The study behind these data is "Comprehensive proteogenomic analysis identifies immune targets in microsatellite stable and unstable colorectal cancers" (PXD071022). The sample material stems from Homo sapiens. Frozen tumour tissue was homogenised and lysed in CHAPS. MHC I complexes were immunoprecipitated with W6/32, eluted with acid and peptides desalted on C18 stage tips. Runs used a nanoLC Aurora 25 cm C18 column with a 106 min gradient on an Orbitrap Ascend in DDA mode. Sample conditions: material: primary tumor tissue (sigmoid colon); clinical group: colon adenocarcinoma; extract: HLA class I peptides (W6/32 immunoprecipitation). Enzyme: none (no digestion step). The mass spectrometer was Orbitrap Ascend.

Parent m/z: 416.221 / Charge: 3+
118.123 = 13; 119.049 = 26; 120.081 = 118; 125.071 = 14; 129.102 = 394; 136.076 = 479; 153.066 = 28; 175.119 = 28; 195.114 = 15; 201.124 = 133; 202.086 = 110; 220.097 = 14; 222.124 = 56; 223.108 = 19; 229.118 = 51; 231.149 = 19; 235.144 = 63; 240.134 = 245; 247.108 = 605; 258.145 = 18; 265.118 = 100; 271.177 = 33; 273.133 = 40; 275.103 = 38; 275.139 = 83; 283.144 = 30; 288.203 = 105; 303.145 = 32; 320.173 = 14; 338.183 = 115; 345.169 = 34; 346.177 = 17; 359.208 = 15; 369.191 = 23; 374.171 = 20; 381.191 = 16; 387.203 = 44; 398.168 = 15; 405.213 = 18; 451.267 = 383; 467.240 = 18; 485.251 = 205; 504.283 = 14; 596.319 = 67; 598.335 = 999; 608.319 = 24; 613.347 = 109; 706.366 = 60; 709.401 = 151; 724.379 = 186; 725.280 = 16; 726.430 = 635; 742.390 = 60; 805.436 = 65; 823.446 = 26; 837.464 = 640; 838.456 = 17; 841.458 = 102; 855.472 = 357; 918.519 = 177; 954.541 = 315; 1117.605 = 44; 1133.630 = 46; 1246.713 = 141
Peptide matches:
1) EYVEKFYRI - 99%
PTMs: none | Molecular formula: C60H87N13O16 | Monoisotopic mass: 1245.6394 Da | Intensity explained: 61% | Backbone bonds with an ion: 7 of 8 | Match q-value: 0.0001 | Measured neutral mass: 1245.641 Da | Stretches of unproven order: R8-I9
Marked peaks: 288.203 is y2; 451.267 is y3; 598.335 is y4; 726.430 is y5; 855.472 is y6; 954.541 is y7; 1117.605 is y8; 271.177 is y2-NH3; 709.401 is y5-NH3; 837.464 is y6-H2O; 275.103 is b2-H2O; 374.171 is b3-H2O; 265.118 is a2; 201.124 is int(VE-CO); 229.118 is int(VE); 240.134 is int(EK-H2O); 258.145 is int(EK); 320.173 is int(YR); 387.203 is int(EKF-H2O); 405.213 is int(EKF); 467.240 is int(FYR); 504.283 is int(VEKF); 120.081 is immonium F; 136.076 is immonium Y